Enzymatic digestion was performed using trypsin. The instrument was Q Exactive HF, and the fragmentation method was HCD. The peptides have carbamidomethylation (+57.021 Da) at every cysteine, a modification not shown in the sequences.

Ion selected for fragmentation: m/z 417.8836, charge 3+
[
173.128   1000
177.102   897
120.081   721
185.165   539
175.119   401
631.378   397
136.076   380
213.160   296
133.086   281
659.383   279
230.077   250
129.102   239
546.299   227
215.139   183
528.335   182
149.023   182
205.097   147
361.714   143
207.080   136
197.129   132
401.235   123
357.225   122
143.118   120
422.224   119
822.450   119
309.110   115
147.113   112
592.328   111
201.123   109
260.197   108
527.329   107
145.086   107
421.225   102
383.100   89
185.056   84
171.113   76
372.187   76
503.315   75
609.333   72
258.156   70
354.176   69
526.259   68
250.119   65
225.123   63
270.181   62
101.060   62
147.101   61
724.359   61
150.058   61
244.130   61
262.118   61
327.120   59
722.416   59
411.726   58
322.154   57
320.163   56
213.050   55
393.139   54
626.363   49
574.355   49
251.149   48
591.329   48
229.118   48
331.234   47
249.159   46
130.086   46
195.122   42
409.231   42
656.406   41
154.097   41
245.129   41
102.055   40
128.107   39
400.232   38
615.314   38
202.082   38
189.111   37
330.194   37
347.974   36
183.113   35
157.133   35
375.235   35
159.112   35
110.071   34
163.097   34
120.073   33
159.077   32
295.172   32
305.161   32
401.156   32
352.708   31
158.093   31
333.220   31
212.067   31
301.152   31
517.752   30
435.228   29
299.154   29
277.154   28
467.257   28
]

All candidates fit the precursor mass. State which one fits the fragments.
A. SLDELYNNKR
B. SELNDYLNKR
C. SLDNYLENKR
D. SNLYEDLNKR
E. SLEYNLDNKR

Result: C, SLDNYLENKR. Totals of matched b and y ions: 3 for A, 1 for B, 8 for C, 2 for D and 3 for E.

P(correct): 0.99
Ions assigned: {"y1": 175.119, "y4": 546.299, "y5": 659.383, "y5++": 330.194, "y6": 822.450, "y6++": 411.726, "y8++": 526.259, "b2": 201.123, "y1-NH3": 158.093, "y3-NH3": 400.232, "y8-NH3++": 517.752, "b2-H2O": 183.113, "a2": 173.128, "int ENK-H2O": 354.176, "int ENK": 372.187, "int DNY": 393.139, "immonium E": 102.055, "immonium Y": 136.076}